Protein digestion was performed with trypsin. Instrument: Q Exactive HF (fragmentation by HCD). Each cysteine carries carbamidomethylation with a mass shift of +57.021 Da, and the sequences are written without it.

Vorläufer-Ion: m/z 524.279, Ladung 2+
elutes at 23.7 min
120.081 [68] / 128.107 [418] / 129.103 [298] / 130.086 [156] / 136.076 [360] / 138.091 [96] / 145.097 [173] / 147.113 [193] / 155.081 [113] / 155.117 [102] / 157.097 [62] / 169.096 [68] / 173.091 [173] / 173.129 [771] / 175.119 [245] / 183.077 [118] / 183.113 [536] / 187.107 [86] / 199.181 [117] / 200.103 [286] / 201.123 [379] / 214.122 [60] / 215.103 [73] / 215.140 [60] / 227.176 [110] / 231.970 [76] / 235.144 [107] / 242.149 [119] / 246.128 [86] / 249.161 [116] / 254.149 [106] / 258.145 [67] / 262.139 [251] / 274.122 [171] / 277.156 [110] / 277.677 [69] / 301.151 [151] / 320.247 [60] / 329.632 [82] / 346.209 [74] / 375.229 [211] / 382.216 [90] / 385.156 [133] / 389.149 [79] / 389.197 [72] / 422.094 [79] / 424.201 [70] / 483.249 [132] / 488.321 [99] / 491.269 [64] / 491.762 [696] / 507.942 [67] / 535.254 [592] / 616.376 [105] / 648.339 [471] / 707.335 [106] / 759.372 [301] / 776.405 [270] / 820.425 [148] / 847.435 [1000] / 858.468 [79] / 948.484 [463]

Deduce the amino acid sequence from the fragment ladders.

The precursor at m/z 524.279, charge 2+, has a neutral mass of 1046.543 Da.

With water plus a proton (19.018) as the starting point, the y ladder from the C-terminus reads:
y1 147.113: +128.095 = K
y2 262.139: +115.026 = D
y3 375.229: +113.090 = L/I
y4 535.254: +160.025 = C(+57.02)
y5 648.339: +113.085 = L/I
y6 776.405: +128.066 = Q
y7 847.435: +71.030 = A
y8 948.484: +101.049 = T
The gap from the last y ion to the whole peptide (MH+) is 99.07, which corresponds to V

Matched peptide: VTAQICIDK. Calculated mass: 1046.543 Da. The steps do not tell L from I, so the letters chosen there are not shown by the ladders.

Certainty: 0.99
Matched peaks: {"y7": 847.435, "a2": 173.129, "y4": 535.254, "b2-H2O": 183.113, "y5": 648.339, "y8": 948.484, "b2": 201.123, "y6-NH3": 759.372, "y1-H2O": 129.103, "int(AQ)": 200.103, "y6": 776.405, "y2": 262.139, "y3": 375.229, "y1": 147.113, "int(TA)": 173.091, "int(TA-CO)": 145.097, "int(IC)": 274.122, "y1-NH3": 130.086, "int(TAQ)": 301.151, "int(QI)": 242.149, "int(TA-H2O)": 155.081, "b3-H2O": 254.149, "int(IC-CO)": 246.128, "int(CID)": 389.149}